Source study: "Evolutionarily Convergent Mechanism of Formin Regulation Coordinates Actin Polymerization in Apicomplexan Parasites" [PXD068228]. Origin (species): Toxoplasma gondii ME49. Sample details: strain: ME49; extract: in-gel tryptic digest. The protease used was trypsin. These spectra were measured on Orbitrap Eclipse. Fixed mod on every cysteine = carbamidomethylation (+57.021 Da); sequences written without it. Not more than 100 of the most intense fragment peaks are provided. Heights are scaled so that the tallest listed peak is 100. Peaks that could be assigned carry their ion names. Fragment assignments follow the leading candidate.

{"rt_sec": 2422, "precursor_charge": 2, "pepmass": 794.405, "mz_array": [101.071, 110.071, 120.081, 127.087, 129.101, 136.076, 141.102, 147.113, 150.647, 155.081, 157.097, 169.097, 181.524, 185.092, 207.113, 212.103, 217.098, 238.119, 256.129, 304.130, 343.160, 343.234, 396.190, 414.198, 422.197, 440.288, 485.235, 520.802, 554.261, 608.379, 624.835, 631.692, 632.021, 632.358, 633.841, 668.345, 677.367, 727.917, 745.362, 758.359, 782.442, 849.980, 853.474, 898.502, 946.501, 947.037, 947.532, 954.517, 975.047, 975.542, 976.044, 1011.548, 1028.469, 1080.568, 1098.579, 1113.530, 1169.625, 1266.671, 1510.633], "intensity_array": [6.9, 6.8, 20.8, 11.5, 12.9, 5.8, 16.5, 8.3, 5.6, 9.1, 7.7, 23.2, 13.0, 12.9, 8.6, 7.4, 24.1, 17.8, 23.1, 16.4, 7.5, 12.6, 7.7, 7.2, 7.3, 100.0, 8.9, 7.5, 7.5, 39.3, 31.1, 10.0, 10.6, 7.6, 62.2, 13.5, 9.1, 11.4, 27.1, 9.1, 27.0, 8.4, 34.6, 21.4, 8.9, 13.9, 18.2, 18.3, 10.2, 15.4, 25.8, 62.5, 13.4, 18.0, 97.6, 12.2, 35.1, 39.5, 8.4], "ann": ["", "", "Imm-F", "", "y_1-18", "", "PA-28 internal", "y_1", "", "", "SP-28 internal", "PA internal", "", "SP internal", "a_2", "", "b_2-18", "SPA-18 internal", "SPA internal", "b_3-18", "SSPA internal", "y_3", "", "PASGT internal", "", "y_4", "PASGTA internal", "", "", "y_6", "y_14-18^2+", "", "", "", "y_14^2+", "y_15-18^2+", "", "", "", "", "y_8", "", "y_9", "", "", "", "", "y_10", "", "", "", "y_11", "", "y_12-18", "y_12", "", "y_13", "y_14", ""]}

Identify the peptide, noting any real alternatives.
FSSPASGTASSPAPPVK (confidence 0.99)

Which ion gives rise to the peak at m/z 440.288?
m/z 440.288 represents y_4, namely the last 4 residues (PPVK), charge 1+.

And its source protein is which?
SAP domain-containing protein (TGME49_202870, S8F324), residues 486 to 502.

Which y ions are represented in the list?
y1, y3, y4, y6, y8, y9, y10, y11, y12, y13 and y14.

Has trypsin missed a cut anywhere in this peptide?
No missed cleavages.